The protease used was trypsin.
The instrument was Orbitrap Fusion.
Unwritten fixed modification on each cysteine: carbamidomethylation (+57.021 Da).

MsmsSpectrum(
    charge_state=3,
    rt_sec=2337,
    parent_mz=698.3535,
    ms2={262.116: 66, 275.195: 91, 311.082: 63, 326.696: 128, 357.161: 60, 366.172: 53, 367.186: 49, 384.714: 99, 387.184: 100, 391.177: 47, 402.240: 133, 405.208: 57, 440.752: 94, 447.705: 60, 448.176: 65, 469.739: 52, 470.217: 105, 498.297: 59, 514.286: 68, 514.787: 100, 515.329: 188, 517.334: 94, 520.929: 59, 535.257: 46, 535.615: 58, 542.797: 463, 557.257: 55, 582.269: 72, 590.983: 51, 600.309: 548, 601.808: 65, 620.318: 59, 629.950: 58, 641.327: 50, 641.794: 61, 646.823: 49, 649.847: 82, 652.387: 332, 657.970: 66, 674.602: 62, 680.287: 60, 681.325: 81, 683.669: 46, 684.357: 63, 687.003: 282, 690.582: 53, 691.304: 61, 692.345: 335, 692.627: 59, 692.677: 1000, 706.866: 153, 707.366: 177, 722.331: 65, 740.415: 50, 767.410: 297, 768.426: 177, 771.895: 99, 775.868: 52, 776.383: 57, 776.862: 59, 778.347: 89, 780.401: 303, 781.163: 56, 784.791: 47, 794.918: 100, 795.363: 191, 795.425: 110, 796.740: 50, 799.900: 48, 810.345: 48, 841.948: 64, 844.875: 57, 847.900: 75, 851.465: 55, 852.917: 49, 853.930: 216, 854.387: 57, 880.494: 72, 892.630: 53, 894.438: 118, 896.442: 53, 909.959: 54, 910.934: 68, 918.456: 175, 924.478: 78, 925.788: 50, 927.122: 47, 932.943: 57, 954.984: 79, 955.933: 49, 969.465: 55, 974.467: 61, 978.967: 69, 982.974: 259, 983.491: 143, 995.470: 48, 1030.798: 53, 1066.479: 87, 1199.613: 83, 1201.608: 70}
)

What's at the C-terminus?
Arginine, written R.

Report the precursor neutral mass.
2092.039 Da, found by subtracting 1.00728 from the m/z and multiplying the difference by 3.

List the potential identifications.
1. KEEFFNVN[Deamidated]GFIDHIQVR (almost certain, 99%)

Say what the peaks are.
| m/z | ion |
|---|---|
| 692.677 | precursor-NH3^3 |
| 600.309 | y10^2 |
| 542.797 | y9^2 |
| 692.345 | precursor-H2O^3 |
| 652.387 | y5 |
| 780.401 | y13^2 |
| 767.410 | y6 |
| 982.974 | y16^2 |
| 853.930 | y14^2 |
| 795.363 | b6 |
| 515.329 | y4 |
| 707.366 | y12^2 M+1 |
| 918.456 | y15^2 |
| 706.866 | y12^2 |
| 402.240 | y3 |
| 326.696 | y5^2 |
| 894.438 | b7 |
| 387.184 | b3 |
| 771.895 | y13-NH3^2 |
| 440.752 | y7^2 |
| 778.347 | b6-NH3 |
| 1066.479 | b9 |
| 1199.613 | y10 |
| 649.847 | y11^2 |
| 681.325 | b5 |
| 880.494 | y7 |
| 514.286 | y8^2 |
| 262.116 | internal FN |
| 974.467 | y16-NH3^2 |
| 498.297 | y4-NH3 |
| 641.327 | y11-NH3^2 |